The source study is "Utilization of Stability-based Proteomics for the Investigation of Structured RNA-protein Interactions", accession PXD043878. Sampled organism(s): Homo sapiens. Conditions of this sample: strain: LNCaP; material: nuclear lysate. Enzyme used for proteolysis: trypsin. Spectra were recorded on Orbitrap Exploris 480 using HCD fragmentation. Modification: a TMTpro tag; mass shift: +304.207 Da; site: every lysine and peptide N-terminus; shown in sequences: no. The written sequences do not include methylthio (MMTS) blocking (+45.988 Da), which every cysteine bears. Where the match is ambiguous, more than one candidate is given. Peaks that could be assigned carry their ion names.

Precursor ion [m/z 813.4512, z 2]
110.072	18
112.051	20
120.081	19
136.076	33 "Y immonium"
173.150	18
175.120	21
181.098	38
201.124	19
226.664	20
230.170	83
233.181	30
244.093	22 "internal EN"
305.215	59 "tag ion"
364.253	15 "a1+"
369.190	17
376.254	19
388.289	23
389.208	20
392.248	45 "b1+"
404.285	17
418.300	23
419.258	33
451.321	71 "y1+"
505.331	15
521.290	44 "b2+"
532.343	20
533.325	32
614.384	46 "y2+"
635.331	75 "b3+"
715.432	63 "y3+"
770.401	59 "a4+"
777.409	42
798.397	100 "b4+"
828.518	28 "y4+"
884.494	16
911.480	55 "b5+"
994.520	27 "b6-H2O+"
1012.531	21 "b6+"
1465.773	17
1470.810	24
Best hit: SENYITYK (confidence 99%)
Modifications: only the fixed ones
Chemical formula: C62[13C]14H118N12[15N]4O22
Monoisotopic mass: 1624.8958 Da
Precursor mass error: -4.9 ppm
Explained intensity: 56%
Cleavages seen: 7 of 7
Protein match: Splicing factor 3B subunit 3 (SF3B3, Q15393)
Precursor neutral mass: 1624.888 Da
Cleavage: one end was not made by the enzyme
Stretches of unproven order: none